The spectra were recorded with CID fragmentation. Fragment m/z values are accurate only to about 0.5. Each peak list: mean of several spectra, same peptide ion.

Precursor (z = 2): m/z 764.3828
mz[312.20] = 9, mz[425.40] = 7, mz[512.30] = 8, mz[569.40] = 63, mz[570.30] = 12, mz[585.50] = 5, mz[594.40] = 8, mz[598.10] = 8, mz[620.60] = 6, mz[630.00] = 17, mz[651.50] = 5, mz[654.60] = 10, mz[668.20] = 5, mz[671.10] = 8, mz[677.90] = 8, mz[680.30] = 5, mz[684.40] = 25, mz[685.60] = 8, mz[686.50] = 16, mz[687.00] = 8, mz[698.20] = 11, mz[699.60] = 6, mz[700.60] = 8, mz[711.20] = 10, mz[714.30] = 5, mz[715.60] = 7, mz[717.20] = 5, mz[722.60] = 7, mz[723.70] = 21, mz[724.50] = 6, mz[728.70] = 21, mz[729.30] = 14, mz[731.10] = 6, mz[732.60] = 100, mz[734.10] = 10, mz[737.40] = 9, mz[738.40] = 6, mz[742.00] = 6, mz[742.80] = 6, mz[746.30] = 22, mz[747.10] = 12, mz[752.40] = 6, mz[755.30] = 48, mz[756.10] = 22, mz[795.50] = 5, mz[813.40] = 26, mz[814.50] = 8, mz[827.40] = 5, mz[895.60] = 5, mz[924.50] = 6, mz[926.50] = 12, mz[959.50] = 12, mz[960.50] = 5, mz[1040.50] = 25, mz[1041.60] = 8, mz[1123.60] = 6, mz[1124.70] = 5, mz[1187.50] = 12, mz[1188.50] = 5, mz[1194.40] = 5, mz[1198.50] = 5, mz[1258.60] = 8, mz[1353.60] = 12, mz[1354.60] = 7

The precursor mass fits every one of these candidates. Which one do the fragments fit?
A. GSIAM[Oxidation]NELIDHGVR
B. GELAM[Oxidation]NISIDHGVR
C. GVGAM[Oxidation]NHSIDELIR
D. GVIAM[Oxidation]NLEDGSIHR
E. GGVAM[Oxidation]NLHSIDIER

Option D. b and y ions that find a matching peak: 1 for A, 2 for B, 3 for C, 16 for D and 2 for E.

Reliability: very high, 99%
Matched peaks:
  312.20 y2
  425.40 y3
  512.30 y4
  569.40 y5
  570.30 y5 13C
  594.40 y10++
  630.00 y11++
  684.40 y6
  685.60 y6 13C
  686.50 y12++
  755.30 p-H2O++
  795.50 y7-H2O
  813.40 y7
  814.50 y7 13C
  827.40 b8-NH3
  926.50 y8
  959.50 b9
  960.50 b9 13C
  1040.50 y9
  1041.60 y9 13C
  1187.50 y10
  1188.50 y10 13C
  1198.50 b12-H2O
  1258.60 y11
  1353.60 b13